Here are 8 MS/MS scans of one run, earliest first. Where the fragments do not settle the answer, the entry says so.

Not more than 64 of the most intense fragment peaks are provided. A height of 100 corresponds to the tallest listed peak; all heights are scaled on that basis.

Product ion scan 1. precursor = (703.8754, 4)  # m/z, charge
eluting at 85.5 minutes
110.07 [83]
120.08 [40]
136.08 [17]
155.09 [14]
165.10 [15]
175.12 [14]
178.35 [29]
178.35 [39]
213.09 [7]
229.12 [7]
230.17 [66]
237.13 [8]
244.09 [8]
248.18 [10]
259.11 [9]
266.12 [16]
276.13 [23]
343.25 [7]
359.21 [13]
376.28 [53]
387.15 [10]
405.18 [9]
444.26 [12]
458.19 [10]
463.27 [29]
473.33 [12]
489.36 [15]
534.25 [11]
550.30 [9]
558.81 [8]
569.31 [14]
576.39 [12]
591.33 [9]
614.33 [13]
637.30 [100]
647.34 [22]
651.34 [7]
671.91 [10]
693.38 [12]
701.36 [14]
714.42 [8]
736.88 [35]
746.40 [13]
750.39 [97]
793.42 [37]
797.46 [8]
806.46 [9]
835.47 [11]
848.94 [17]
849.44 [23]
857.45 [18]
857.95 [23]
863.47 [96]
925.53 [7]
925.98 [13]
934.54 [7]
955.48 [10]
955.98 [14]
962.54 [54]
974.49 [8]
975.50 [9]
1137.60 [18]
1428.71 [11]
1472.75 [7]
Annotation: y1 = 376.28, y2 = 489.36, y3 = 576.39, y8 = 1137.60, y8^2 = 569.31, y10^2 = 701.36, y11 = 1472.75, y11^2 = 736.88, y12^2 = 793.42, y13^2 = 857.45, y14^2 = 925.98, b1 = 359.21, b3 = 637.30, b4 = 750.39, b5 = 863.47, b6 = 962.54, b7^2 = 550.30, b8^2 = 614.33, b14^2 = 955.48, y13-17^2 = 848.94, a5 = 835.47, a6 = 934.54, int DL = 229.12, int VH = 237.13, int HQ = 266.12, imm. H = 110.07, imm. Y = 136.08, intact tag = 230.17, y13-17^2+i = 849.44, y13^2+i = 857.95, b14^2+i = 955.98
Proposed peptide: [+229.1629]-EYDLIVHQLATYPDVNNSIK[+229.1629], carrying a sodium ion in place of a proton (+21.982 Da) at an undetermined site
ID confidence: strong
Runners-up: nothing close
Neutral mass: 2811.472 Da

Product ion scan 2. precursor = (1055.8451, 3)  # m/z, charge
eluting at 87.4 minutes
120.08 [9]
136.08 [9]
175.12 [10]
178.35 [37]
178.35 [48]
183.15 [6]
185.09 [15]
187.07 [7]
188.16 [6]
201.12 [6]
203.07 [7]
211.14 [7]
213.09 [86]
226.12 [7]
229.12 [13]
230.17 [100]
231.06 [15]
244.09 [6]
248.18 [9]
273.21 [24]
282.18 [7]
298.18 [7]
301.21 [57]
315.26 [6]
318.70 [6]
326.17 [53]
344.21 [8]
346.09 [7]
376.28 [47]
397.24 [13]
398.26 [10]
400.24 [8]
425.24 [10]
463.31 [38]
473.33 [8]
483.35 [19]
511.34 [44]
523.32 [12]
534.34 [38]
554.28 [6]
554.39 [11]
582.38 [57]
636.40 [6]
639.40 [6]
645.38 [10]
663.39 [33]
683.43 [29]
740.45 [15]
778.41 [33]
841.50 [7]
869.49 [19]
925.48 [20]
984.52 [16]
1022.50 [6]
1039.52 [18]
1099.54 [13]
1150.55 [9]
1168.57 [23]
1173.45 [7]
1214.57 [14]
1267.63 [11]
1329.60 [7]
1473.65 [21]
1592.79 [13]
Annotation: y1 = 175.12, b3 = 523.32, b4 = 636.40, b4^2 = 318.70, b5^2 = 400.24, imm. F = 120.08, imm. Y = 136.08, intact tag = 230.17
Proposed peptide: [+229.1629]-GVHLYYVGGEVYAEC[+57.0215]LSDSSIFVQ[+0.9840]SR
ID confidence: very weak
Runners-up: [+229.1629]-GVHLYYVGGEVYAEC[+57.0215]LSDSSIFVQSR as its M+1 isotope (very weak); [+229.1629]-K[+229.1629]FDVPC[+57.0215]GGRDC[+57.0215]SGGC[+57.0215]QC[+57.0215]YPEK[+229.1629] as its M+1 isotope (very weak)
Neutral mass: 3164.513 Da

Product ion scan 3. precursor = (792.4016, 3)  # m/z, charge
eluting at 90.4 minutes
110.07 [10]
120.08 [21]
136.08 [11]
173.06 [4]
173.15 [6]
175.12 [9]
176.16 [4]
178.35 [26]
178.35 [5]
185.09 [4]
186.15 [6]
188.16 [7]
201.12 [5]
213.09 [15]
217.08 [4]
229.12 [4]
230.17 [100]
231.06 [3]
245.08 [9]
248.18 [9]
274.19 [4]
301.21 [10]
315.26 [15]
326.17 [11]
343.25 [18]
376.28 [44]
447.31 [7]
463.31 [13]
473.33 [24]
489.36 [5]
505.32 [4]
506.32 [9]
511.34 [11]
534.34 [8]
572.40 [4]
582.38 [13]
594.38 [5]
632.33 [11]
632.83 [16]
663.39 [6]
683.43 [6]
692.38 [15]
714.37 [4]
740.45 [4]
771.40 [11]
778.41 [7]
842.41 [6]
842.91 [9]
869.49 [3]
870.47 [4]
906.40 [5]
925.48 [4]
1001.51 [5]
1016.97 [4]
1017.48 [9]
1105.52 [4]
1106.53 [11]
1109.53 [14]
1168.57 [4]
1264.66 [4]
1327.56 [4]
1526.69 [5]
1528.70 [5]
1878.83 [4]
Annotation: y1 = 376.28, y2 = 447.31, y3 = 594.38, y12^2 = 842.41, y15^2 = 1016.97, b1 = 343.25, b2 = 506.32, b4 = 692.38, a1 = 315.26, imm. F = 120.08, imm. Y = 136.08, intact tag = 230.17, y12^2+i = 842.91, y15^2+i = 1017.48
Proposed peptide: [+229.1629]-IYADTFGDINYQEFAK[+229.1629] with a sodium ion in place of a proton (+21.982 Da); the site is not settled
ID confidence: weak
Runners-up: nothing close
Neutral mass: 2374.183 Da

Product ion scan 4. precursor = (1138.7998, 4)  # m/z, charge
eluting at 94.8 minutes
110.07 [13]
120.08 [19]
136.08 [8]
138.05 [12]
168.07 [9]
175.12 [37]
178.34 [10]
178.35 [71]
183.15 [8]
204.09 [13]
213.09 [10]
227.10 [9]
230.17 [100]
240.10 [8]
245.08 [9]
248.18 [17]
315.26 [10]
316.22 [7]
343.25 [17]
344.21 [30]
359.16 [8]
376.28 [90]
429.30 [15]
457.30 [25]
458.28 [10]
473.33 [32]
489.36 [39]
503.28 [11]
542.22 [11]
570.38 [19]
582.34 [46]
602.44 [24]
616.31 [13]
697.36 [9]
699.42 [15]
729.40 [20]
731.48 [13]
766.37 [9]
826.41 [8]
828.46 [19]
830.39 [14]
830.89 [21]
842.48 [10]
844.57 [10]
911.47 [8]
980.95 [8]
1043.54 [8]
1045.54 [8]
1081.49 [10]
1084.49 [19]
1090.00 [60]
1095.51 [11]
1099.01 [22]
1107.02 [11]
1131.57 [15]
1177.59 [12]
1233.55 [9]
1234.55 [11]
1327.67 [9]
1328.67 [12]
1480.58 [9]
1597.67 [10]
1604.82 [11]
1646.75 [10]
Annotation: y1 = 376.28, y2 = 489.36, y3 = 602.44, y4 = 731.48, y5 = 844.57, b3 = 616.31, b4 = 729.40, b5 = 828.46, b8 = 1177.59, b12^2 = 830.39, b7-17 = 1045.54, imm. H = 110.07, imm. F = 120.08, intact tag = 230.17, b12^2+i = 830.89
Proposed peptide: [+229.1629]-EEQLVSFDSHEEWNQM[+15.9949]QSQEDEVAITEQDLELIK[+229.1629] as its M+1 isotope
ID confidence: weak
Runners-up: [+229.1629]-EEQLVSFDSHEEW[+15.9949]NQMQSQEDEVAITEQDLELIK[+229.1629] as its M+1 isotope (very weak); [+229.1629]-EEQLVSFDSHEEWN[+0.9840]QM[+15.9949]QSQEDEVAITEQDLELIK[+229.1629] (very weak)
Neutral mass: 4551.170 Da (M+1 peak)

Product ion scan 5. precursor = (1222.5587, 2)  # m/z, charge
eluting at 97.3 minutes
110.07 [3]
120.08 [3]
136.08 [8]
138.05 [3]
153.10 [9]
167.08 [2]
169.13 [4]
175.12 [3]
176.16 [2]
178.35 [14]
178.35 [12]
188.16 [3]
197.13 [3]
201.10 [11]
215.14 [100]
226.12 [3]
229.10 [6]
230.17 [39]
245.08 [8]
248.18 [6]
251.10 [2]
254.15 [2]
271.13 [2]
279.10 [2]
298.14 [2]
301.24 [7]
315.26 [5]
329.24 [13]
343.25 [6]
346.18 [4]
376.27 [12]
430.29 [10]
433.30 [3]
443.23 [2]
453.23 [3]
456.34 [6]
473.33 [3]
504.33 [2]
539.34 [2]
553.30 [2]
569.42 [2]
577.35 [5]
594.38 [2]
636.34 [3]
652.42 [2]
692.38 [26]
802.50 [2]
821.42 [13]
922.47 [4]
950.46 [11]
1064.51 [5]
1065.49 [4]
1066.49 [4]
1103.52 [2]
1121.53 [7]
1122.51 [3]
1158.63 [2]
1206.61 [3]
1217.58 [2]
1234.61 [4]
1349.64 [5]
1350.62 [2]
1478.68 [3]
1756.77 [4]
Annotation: y2 = 215.14, y3 = 346.18, b1 = 329.24, b2 = 430.29, b3 = 577.35, b4 = 692.38, b5 = 821.42, b6 = 950.46, b7 = 1064.51, b8 = 1121.53, b9 = 1234.61, b10 = 1349.64, b11 = 1478.68, b13 = 1756.77, y2-18 = 197.13, b8-18 = 1103.52, b9-17 = 1217.58, a1 = 301.24, a6 = 922.47, a9 = 1206.61, int MP-28 = 201.10, int MP = 229.10, int DE = 245.08, int YD-28 = 251.10, int YD = 279.10, imm. F = 120.08, imm. Y = 136.08, intact tag = 230.17
Proposed peptide: [+229.1629]-VTFDEENGLDEYDEVP[+15.9949]MPV as its M+1 isotope
ID confidence: moderate
Runners-up: [+229.1629]-VTFDEENGLDEYDEVPM[+15.9949]PV as its M+1 isotope (very weak)
Neutral mass: 2443.103 Da (M+1 peak)

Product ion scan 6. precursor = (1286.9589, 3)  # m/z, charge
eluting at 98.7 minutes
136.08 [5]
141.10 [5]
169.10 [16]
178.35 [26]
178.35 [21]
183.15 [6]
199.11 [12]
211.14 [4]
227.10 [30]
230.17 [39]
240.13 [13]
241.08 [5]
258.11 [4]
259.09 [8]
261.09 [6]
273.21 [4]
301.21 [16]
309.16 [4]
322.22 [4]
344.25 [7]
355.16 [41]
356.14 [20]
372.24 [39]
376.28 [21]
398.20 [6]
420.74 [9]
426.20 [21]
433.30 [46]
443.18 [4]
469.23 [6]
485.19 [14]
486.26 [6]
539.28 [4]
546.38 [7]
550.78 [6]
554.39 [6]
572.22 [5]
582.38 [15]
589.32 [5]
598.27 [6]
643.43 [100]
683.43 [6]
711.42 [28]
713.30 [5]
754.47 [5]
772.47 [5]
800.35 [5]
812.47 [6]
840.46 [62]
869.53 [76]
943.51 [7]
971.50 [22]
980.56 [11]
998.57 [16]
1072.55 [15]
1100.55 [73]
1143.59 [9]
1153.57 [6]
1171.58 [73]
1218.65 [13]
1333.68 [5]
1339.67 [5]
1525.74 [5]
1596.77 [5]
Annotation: y1 = 376.28, y2 = 433.30, y3 = 546.38, y4 = 643.43, y4^2 = 322.22, y5 = 772.47, y6 = 869.53, y7 = 998.57, y9 = 1218.65, y10 = 1333.68, b1 = 301.21, b2 = 372.24, b4 = 582.38, b5 = 711.42, b6 = 840.46, b7 = 971.50, b8 = 1100.55, b9 = 1171.58, b11 = 1339.67, b13 = 1525.74, b14 = 1596.77, y5-18 = 754.47, y7-18 = 980.56, b9-18 = 1153.57, a1 = 273.21, a2 = 344.25, a4 = 554.39, a5 = 683.43, a6 = 812.47, a7 = 943.51, a8 = 1072.55, a9 = 1143.59, int AP-28 = 141.10, int AP = 169.10, int PL-28 = 183.15, int PE-28 = 199.11, int PL = 211.14, int PE = 227.10, int APA = 240.13, int EE-18 = 241.08, int AAD = 258.11, int EE = 259.09, int EM = 261.09, int PAAD = 355.16, int PEE = 356.14, int PAADA = 426.20, int SPEE = 443.18, int PLEE = 469.23, int PEEE = 485.19, int PAADAI = 539.28, int PEEEL = 598.27, int PEEELD = 713.30, imm. Y = 136.08, intact tag = 230.17
Proposed peptide: [+229.1629]-AAPLEEMEAPAADAIMSPEEELDGYEPEPLGK[+229.1629] as its M+1 isotope
ID confidence: very strong
Runners-up: nothing close
Calculated mass: 3856.8680 Da
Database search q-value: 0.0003
Neutral mass: 3857.855 Da (M+1 peak)

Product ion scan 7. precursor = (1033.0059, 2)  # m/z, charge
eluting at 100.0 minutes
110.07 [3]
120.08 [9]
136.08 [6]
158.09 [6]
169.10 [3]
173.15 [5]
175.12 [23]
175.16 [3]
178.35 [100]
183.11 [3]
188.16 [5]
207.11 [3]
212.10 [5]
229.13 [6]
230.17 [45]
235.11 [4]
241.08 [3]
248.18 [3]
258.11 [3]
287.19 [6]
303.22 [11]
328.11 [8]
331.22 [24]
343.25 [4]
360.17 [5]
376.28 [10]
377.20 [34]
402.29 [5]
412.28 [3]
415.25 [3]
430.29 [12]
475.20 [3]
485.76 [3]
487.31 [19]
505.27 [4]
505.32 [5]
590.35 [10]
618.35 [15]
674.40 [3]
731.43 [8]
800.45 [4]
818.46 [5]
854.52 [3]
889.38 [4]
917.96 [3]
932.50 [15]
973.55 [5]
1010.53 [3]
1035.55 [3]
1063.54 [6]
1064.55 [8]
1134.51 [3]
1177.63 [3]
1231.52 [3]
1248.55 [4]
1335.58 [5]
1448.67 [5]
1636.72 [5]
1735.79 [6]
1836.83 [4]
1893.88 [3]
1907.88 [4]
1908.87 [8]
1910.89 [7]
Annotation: y1 = 175.12, y3 = 377.20, y7 = 889.38, b1 = 331.22, b2 = 430.29, b3 = 487.31, b4 = 618.35, b5 = 731.43, b6 = 818.46, b7 = 932.50, b8 = 1063.54, y1-17 = 158.09, y2-17 = 229.13, y3-17 = 360.17, y4-17 = 475.20, b2-18 = 412.28, b6-18 = 800.45, a1 = 303.22, a2 = 402.29, a4 = 590.35, a8 = 1035.55, int SF-28 = 207.11, int SF = 235.11, imm. F = 120.08, imm. Y = 136.08, intact tag = 230.17, b8+i = 1064.55
Proposed peptide: [+229.1629]-TVGMLSNMISFYDMAR
ID confidence: strong
Runners-up: nothing close
Calculated mass: 2064.0045 Da
Mass error: -3.5 ppm
Neutral mass: 2063.997 Da

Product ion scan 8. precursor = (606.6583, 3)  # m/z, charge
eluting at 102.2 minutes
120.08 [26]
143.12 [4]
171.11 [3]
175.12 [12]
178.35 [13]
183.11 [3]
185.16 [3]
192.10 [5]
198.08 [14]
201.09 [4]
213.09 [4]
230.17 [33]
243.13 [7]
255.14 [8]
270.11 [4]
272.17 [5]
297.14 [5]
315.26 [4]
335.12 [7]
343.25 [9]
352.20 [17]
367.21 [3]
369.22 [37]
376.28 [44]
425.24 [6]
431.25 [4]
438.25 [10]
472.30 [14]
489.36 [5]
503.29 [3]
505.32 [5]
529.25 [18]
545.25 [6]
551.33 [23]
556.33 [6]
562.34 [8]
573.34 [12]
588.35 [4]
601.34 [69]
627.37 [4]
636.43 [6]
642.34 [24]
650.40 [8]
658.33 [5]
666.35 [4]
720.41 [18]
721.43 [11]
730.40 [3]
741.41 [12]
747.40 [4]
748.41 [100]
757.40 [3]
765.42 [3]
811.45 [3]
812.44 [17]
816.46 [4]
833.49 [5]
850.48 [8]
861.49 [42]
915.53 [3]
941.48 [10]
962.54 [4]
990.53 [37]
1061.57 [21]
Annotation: nothing assigned
Proposed peptide: no reliable match
Neutral mass: 1816.953 Da

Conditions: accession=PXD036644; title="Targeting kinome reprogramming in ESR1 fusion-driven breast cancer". Species in the dataset: Homo sapiens and Mus musculus. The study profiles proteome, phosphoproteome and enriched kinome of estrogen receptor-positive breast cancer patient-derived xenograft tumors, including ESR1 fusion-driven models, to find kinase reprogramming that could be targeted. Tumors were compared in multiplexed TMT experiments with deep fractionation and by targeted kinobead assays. Recorded for this sample: material: patient-derived xenograft tumor; clinical group: ER-positive breast cancer; fraction: 05. The digest was prepared with trypsin. The instrument in this experiment was LTQ Orbitrap; ions were fragmented by HCD.